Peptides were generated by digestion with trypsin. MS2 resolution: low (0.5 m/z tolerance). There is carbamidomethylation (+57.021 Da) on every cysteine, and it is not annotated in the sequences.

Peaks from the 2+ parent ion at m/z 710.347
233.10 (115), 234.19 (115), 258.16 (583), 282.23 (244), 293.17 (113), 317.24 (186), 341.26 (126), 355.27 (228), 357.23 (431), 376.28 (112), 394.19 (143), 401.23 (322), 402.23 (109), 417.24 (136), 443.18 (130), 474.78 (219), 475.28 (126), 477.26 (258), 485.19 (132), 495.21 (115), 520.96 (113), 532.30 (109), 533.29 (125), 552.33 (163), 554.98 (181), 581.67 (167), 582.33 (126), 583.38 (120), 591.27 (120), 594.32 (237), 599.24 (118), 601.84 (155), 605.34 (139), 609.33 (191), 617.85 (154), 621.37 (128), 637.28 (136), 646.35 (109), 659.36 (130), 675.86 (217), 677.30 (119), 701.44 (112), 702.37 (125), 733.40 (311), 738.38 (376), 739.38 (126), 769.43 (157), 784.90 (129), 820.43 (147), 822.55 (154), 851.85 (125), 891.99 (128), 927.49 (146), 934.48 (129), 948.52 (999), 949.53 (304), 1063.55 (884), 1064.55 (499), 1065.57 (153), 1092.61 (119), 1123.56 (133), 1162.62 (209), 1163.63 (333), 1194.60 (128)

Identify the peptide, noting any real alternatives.
AWVDPLNFQDSK (prob. 0.99)

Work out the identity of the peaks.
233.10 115 ?
234.19 115 y2
258.16 583 b2
282.23 244 ?
293.17 113 ?
317.24 186 ?
341.26 126 ?
355.27 228 ?
357.23 431 b3
376.28 112 ?
394.19 143 ?
401.23 322 ?
402.23 109 ?
417.24 136 ?
443.18 130 ?
474.78 219 y8²⁺
475.28 126 ?
477.26 258 y4
485.19 132 ?
495.21 115 ?
520.96 113 ?
532.30 109 y9²⁺
533.29 125 ?
552.33 163 ?
554.98 181 ?
581.67 167 ?
582.33 126 ?
583.38 120 ?
591.27 120 ?
594.32 237 ?
599.24 118 ?
601.84 155 ?
605.34 139 ?
609.33 191 ?
617.85 154 ?
621.37 128 ?
637.28 136 ?
646.35 109 ?
659.36 130 ?
675.86 217 ?
677.30 119 ?
701.44 112 precursor-H2O²⁺
702.37 125 ?
733.40 311 ?
738.38 376 y6
739.38 126 y6 13C
769.43 157 ?
784.90 129 ?
820.43 147 ?
822.55 154 ?
851.85 125 ?
891.99 128 ?
927.49 146 ?
934.48 129 ?
948.52 999 y8
949.53 304 y8 13C
1063.55 884 y9
1064.55 499 y9 13C
1065.57 153 ?
1092.61 119 ?
1123.56 133 ?
1162.62 209 y10
1163.63 333 ?
1194.60 128 ?

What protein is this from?
Target of rapamycin complex 1 subunit KOG1 (KOG1, P38873), residues 111 to 122.

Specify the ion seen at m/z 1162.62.
Assignment for m/z 1162.62: y10, i.e. the last 10 residues (VDPLNFQDSK), charge 1+.

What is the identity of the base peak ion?
The peak at m/z 948.52 belongs to y8, i.e. the last 8 residues (PLNFQDSK), charge 1+.

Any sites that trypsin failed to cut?
It has none.